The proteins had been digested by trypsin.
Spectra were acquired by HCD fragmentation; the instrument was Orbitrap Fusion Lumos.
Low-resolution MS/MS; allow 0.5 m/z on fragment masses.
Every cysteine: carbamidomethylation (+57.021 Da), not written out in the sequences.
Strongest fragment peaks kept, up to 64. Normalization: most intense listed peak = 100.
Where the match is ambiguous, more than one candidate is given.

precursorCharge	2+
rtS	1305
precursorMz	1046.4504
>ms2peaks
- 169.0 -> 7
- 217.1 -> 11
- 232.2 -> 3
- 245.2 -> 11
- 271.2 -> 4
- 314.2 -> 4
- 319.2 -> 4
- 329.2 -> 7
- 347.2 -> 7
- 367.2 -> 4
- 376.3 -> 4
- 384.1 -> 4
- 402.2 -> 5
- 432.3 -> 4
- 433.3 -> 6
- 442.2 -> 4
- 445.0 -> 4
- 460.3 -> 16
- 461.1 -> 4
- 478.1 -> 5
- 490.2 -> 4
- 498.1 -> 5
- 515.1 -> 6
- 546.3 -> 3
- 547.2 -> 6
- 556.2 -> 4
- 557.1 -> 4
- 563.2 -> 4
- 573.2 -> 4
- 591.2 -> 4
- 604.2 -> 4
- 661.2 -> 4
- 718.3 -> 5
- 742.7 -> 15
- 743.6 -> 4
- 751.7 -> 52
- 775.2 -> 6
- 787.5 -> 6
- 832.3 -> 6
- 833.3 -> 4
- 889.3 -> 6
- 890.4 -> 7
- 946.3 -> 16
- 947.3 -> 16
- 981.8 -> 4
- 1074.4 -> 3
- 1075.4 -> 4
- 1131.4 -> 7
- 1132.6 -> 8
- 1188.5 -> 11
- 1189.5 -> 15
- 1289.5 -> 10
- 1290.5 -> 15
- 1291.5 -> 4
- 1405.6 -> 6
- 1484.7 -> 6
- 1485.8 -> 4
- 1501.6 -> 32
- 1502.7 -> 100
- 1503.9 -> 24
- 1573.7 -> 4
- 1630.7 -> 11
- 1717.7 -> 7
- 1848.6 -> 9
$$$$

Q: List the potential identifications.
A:
#1 LMMSGAPDTGGQGGGGGGGGGGGSGR, high

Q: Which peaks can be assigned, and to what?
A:
* 232.2 = y2
* 319.2 = y3
* 433.3 = y5
* 490.2 = y6
* 547.2 = y7
* 604.2 = y8
* 661.2 = y9
* 718.3 = y10
* 832.3 = y12
* 889.3 = y13
* 946.3 = y14
* 1074.4 = y15
* 1131.4 = y16
* 1188.5 = y17
* 1289.5 = y18
* 1501.6 = y20
* 751.7 = y20²⁺
* 245.2 = b2
* 591.2 = b6
* 1484.7 = y20-NH3
* 573.2 = b6-H2O
* 217.1 = a2
* 563.2 = a6
* 742.7 = y20-H2O²⁺ or y20-NH3²⁺
* 833.3 = y12+i
* 1485.8 = y20-NH3+i